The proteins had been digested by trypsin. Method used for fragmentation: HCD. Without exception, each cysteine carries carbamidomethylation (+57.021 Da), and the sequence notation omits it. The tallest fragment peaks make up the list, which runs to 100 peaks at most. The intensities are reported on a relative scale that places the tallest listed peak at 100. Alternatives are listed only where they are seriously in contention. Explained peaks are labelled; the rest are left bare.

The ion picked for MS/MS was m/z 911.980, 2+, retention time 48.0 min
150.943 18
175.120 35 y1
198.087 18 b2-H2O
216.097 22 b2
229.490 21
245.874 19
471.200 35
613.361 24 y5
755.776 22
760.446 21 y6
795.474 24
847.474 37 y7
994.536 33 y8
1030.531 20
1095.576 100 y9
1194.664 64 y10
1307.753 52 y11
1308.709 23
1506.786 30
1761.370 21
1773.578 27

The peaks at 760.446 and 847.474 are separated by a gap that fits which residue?
The distance between the peaks is 87.028, which fits the residue mass of serine (S), 87.032.

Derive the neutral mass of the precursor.
From (m/z − 1.00728) × 2 we get 1821.945 Da.

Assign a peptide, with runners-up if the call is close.
QSNWLVTFSFPDLLR
Estimated confidence: 99%

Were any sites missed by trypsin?
No missed sites.

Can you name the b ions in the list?
b2.

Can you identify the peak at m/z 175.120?
At m/z 175.120: y1, corresponding to the last residue (R), charge 1+.